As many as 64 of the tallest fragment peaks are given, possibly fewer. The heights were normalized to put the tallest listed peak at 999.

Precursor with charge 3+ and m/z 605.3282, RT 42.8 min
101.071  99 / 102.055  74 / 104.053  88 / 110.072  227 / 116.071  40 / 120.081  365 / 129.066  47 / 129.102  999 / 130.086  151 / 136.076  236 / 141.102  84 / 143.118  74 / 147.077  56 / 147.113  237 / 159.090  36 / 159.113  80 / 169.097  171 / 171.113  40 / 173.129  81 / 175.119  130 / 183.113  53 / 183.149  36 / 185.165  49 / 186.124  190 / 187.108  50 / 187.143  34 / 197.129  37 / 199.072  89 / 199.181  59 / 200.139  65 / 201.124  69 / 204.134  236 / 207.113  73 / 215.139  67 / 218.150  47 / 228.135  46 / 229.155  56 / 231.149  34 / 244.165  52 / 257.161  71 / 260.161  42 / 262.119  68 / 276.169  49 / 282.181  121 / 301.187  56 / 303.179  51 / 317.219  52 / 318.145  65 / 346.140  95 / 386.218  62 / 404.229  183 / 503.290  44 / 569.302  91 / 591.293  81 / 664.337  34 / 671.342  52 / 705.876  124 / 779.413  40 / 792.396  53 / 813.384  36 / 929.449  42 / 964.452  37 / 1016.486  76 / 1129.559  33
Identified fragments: {"101.071": "a2", "102.055": "Imm-E", "104.053": "Imm-M", "110.072": "Imm-H", "120.081": "b3-H2O++", "129.066": "b2", "129.102": "y1-H2O", "130.086": "y1-NH3", "147.113": "y1", "159.113": "y3++", "186.124": "y2-H2O", "187.108": "y2-NH3", "204.134": "y2", "257.161": "b3", "282.181": "internal-PAL", "317.219": "y3", "386.218": "b4-H2O", "404.229": "b4", "664.337": "y6", "705.876": "y13++", "779.413": "y14++", "792.396": "y7", "929.449": "y8", "1016.486": "y9", "1129.559": "y10"}
Peptide: AGKFPALLSHQESMIGK
Est. probability: 0.99
PTMs: none | Monoisotopic mass: 1812.9556 Da | Organism: Drosophila melanogaster | Neutral mass: 1812.963 Da

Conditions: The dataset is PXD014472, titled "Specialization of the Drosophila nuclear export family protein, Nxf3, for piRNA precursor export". Organism(s): Drosophila melanogaster. The study asks how piRNA precursors from dual-strand clusters in Drosophila ovaries are exported from the nucleus, and identifies Bootlegger and Nxf3 as required factors. Nxf3 was immunoprecipitated from wild-type ovaries and its co-purifying proteins were identified by mass spectrometry. Proteolysis was carried out with trypsin. Instrument: Q Exactive HF (fragmentation by HCD).